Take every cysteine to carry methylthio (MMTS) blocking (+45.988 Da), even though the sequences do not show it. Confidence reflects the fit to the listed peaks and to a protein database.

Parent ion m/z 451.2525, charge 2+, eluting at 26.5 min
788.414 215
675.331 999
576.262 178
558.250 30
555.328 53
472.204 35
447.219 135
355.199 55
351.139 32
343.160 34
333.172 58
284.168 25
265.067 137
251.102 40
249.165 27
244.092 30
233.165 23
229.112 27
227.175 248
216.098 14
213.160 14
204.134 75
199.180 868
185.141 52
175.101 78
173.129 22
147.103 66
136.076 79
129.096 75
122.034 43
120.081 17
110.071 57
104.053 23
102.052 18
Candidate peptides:
1. IIVENEGK: 99%
PTMs: none
Calculated monoisotopic mass: 900.4916 Da
Precursor error: -1.3 ppm
Backbone bonds with an ion: 5 of 7
Precursor neutral mass: 900.490 Da
Residues the ladder does not order: N5-E6, G7-K8
Ion assignments: 204.134 is y(2), 447.219 is y(4), 576.262 is y(5), 675.331 is y(6), 788.414 is y(7), 227.175 is b(2), 558.250 is y(5)-H2O, 199.180 is a(2), 213.160 is IV internal, 216.098 is EN-CO internal, 244.092 is EN internal, 343.160 is VEN internal, 472.204 is VENE internal

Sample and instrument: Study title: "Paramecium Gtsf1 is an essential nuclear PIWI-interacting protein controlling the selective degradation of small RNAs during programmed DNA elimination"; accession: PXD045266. In terms of species, the sample is from Paramecium triaurelia. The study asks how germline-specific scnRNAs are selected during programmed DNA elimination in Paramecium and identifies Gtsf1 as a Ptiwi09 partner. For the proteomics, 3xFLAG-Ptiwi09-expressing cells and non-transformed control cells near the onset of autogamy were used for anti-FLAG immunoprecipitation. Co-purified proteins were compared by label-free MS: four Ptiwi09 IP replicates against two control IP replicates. Proteins were proteolysed with trypsin. Recorded on LTQ Orbitrap Elite.